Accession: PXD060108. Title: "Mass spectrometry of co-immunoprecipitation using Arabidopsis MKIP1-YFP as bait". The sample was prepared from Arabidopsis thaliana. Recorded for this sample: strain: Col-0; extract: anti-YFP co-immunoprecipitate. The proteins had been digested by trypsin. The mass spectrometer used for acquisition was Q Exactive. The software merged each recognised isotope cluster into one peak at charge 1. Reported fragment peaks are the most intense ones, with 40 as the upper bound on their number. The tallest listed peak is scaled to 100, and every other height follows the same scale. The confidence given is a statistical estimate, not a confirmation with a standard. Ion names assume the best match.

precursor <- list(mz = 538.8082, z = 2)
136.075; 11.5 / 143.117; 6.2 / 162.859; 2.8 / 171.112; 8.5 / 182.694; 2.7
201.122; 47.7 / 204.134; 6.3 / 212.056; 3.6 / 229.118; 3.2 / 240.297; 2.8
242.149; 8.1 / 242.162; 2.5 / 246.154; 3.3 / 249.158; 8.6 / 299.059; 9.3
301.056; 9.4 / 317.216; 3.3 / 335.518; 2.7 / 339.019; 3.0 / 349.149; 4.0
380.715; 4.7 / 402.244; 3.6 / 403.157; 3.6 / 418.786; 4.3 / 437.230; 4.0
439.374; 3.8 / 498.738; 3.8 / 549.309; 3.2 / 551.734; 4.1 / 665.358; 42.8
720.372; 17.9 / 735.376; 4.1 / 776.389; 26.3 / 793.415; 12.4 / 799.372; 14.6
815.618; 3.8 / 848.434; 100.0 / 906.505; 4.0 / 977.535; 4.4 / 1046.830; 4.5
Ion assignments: y2 at 204.134; y3 at 317.216; y6 at 665.358; y7 at 793.415; y8 at 906.505; y9 at 977.535; b2 at 171.112; y7-NH3 at 776.389; a2 at 143.117; int. QGY at 349.149; imm(Y) at 136.075
Leading candidate: VALQGYQIGK, 0.99
Monoisotopic mass: 1075.6026 Da | Precursor mass error: -0.7 ppm | Share of listed intensity explained: 31% | Backbone bonds with an ion: 6 of 9 | Observed mass: 1075.602 Da | Residues whose order the peaks leave open: G5-Q7, G9-K10